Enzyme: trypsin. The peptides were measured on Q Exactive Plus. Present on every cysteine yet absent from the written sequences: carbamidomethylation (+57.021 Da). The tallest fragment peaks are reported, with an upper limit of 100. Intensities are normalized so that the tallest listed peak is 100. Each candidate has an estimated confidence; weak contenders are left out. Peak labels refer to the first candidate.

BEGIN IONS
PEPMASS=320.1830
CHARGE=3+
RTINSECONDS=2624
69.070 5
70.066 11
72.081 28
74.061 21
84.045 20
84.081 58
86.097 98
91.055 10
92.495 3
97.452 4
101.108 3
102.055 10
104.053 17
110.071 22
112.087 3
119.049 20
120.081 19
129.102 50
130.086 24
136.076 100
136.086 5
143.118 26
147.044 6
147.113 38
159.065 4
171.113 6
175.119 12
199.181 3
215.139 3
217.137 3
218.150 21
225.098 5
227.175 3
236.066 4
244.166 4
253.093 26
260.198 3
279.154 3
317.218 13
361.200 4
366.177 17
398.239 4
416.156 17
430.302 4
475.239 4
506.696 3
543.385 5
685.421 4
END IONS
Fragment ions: 147.113 (y1) | 74.061 (y1^2) | 218.150 (y2) | 317.218 (y3) | 430.302 (y4) | 543.385 (y5) | 398.239 (y7^2) | 416.156 (b3) | 129.102 (y1-H2O) | 130.086 (y1-NH3) | 143.118 (int(VA-CO)) | 171.113 (int(VA)) | 199.181 (int(II-CO)) | 225.098 (int(DH-CO)) | 227.175 (int(II)) | 253.093 (int(DH)) | 366.177 (int(DHI)) | 72.081 (immonium V) | 84.081 (immonium K-NH3) | 86.097 (immonium L/I) | 101.108 (immonium K) | 110.071 (immonium H) | 136.076 (immonium Y)
Call: YDHIIVAK
Match confidence: 0.99
Other possibilities: none in contention
Modifications: none
Molecular formula: C45H71N11O12
Precursor error: -1.2 ppm
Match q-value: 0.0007
From protein: Protein disulfide-isomerase (PBANKA_0702800, A0A509AJZ7)
Protein positions: 403-410
Species: Plasmodium berghei
Measured neutral mass: 957.527 Da
Residues the ladder does not order: D2-H3